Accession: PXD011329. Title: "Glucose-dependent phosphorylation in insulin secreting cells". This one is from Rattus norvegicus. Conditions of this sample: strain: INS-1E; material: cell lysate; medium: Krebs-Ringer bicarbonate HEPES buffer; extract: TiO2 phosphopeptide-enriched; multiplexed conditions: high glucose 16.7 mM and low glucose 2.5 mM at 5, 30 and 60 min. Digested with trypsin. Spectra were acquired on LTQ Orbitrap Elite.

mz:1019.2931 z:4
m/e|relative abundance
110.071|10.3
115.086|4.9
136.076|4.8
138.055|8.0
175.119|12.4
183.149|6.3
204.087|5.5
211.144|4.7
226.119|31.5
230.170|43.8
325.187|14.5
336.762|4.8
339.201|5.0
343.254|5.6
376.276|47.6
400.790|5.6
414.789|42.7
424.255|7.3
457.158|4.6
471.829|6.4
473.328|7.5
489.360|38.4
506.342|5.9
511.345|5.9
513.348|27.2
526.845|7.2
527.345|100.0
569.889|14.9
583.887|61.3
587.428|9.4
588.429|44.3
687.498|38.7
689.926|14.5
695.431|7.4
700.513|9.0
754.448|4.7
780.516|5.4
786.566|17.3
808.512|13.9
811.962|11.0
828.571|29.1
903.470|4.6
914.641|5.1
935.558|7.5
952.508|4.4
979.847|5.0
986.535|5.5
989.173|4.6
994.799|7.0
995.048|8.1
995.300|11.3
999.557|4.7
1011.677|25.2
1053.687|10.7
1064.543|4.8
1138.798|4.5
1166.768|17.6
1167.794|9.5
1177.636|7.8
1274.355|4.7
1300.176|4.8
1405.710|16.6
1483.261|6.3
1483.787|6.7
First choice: (+229.16)-K(+229.16)IQPQLPDEDGNES(+79.97)DK(+229.16)EDEQPQVVVLK(+229.16)
Confidence: 99%
PTMs: a TMT 6/10/11-plex tag on the N-terminus, a TMT 6/10/11-plex tag on K1, phosphorylation on S14, a TMT 6/10/11-plex tag on K16 and a TMT 6/10/11-plex tag on K27
Chemical formula: C163[13C]16H294N39[15N]4O61P
Precursor error: +1.3 ppm
Share of listed intensity explained: 76%
Precursor neutral mass: 4073.143 Da
Residues the ladder does not order: P4-Q5, P7-D8, G11-D15, K16-Q20, P21-Q22
What each peak is:
- internal-LP-CO, 183.149
- internal-LP, 211.144
- internal-QP, 226.119
- whole tag, 230.170
- internal-PQV, 325.187
- internal-IQP, 339.201
- y1, 376.276
- b3++, 414.789
- internal-PQVV, 424.255
- internal-PDED, 457.158
- y2, 489.360
- y7++, 506.342
- b5++, 527.345
- b6++, 583.887
- b1, 587.428
- y3, 588.429
- y4, 687.498
- b8++, 689.926
- b2, 700.513
- b9++, 754.448
- y5, 786.566
- b10++, 811.962
- b3, 828.571
- y12++, 935.558
- precursor-H3PO4++++, 994.799
- precursor-H3PO4++++ isotope, 995.048
- precursor-H3PO4++++ 2nd isotope, 995.300
- y7, 1011.677
- b5, 1053.687
- b6, 1166.768
- y17-H3PO4++, 1177.636
- y21-H3PO4++, 1405.710
- b20-H3PO4++, 1483.261